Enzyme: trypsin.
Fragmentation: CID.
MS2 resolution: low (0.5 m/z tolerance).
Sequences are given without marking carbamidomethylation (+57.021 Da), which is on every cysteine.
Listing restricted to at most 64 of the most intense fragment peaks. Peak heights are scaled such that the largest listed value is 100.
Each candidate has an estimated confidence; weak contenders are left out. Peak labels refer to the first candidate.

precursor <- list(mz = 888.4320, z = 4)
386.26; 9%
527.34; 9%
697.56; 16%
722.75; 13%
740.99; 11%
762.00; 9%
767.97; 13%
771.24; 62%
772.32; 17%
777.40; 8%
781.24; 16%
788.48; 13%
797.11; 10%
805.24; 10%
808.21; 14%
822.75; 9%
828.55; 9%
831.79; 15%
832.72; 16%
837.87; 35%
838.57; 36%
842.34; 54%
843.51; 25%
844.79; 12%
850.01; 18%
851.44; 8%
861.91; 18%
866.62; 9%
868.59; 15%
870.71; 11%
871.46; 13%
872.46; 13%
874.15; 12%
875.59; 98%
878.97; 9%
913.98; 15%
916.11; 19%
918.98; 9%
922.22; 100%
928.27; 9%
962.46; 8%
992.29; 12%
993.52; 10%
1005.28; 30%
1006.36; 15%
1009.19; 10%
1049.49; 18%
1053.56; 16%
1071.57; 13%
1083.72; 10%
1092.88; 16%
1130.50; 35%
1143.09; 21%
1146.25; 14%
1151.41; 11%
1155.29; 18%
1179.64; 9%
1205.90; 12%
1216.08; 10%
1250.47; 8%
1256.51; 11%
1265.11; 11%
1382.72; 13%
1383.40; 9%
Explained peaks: 771.24 (y7); 386.26 (y7^2); 842.34 (y8 +A); 1005.28 (y9 +Y); 1250.47 (y12 +GST); 850.01 (y16^2); 1071.57 (y20^2); 805.24 (b14^2); 1179.64 (b21^2); 1151.41 (y21^2 or b20^2); 772.32 (y7+i); 843.51 (y8+i); 1006.36 (y9+i)
Proposed peptides:
#1 M[+15.9949]FIIDKVDGDVCSLNEFSITGSTYAPEGEVLK [90%]
Calculated mass: 3549.6895 Da; Precursor mass error: +2.6 ppm; Intensity explained: 24%; Neutral mass: 3549.699 Da